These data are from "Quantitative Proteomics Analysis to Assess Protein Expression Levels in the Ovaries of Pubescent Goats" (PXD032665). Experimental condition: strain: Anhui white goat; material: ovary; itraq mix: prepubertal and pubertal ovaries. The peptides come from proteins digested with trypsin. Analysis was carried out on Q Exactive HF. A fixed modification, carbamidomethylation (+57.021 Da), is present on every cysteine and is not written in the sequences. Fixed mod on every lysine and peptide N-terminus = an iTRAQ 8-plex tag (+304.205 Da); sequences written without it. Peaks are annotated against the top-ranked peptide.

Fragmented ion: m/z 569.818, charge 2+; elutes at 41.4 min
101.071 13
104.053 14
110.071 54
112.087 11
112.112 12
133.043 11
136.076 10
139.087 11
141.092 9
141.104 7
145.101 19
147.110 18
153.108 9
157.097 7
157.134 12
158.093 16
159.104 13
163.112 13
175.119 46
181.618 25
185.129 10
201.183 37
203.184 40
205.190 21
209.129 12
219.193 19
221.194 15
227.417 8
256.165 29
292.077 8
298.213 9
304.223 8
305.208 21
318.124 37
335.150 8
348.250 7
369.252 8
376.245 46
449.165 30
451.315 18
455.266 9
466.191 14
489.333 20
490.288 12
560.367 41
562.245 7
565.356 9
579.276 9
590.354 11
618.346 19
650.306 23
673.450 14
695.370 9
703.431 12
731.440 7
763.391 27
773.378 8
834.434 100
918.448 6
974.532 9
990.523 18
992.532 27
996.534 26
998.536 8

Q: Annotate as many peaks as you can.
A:
  175.119 y(1)
  335.150 y(2)
  466.191 y(3)
  579.276 y(4)
  650.306 y(5)
  763.391 y(6)
  376.245 b(1)
  489.333 b(2)
  560.367 b(3)
  673.450 b(4)
  158.093 y(1)-NH3
  318.124 y(2)-NH3
  449.165 y(3)-NH3
  562.245 y(4)-NH3
  348.250 a(1)
  298.213 int LAI
  104.053 Imm-M
  112.087 Imm-R-NH3
  133.043 Imm-C(cam)

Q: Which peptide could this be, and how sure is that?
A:
1. ALAIMCR (0.99)

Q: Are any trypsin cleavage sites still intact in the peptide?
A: No missed cleavages.

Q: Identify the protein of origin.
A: Poly(U)-binding-splicing factor PUF60 (A0A8C2RST9), residues 149 to 155 (shared; other genes: 2).